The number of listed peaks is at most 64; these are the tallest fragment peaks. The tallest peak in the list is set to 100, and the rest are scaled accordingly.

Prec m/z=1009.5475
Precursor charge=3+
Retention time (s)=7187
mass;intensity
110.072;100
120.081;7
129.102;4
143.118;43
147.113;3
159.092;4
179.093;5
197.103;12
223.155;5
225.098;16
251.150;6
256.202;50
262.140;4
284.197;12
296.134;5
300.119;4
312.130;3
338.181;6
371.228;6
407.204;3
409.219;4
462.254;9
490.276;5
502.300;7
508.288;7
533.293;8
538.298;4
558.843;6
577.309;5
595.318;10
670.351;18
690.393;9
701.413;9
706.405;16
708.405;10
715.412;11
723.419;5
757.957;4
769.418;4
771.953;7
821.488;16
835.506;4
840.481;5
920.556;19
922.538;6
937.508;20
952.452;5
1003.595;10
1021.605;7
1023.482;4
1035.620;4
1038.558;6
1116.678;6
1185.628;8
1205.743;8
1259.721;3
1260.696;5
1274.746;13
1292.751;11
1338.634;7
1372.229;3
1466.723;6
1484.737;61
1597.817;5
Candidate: [Carbamidomethyl]-LLSHSLLVTLASHLPSDFTPAVHASLDK
Confidence in the match: fair, 70%
Explained peaks:
immonium H 110.072
y14 1484.737
a2 256.202
a1 143.118
y9 937.508
b8 920.556
y6 670.351
b7 821.488
b13-H2O 2+ 706.405
int SH 225.098
b12-H2O 1274.746
int SH-CO 197.103
b2 284.197
b13 2+ 715.412
b12 1292.751
b5 595.318
b6 708.405
b9-H2O 1003.595
b6-H2O 690.393
y4 462.254
y5 533.293
y11 1185.628
immonium F 120.081
b4 508.288
b9 1021.605
b14 2+ 771.953
b9-H2O 2+ 502.300
b10-H2O 1116.678
b3 371.228
int LSH 338.181
y14-H2O 1466.723
int HL 251.150
y10 1038.558
b10-H2O 2+ 558.843
int ASH 296.134
b5-H2O 577.309
int HL-CO 223.155
b4-H2O 490.276
y15 1597.817
y7 769.418
y2 262.140
int LASH 409.219
y1-H2O 129.102
int PSD 300.119
y26 2+ 1372.229
int SHS 312.130
y1 147.113

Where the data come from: The study's record names Homo sapiens and Mus musculus. The sample: strain: Pan02 (pancreatic cancer cell line); material: exosomes from cell culture supernatant; extract: sequential ultracentrifugation, tryptic digest. Protease for the digest: trypsin. Frag. method: HCD.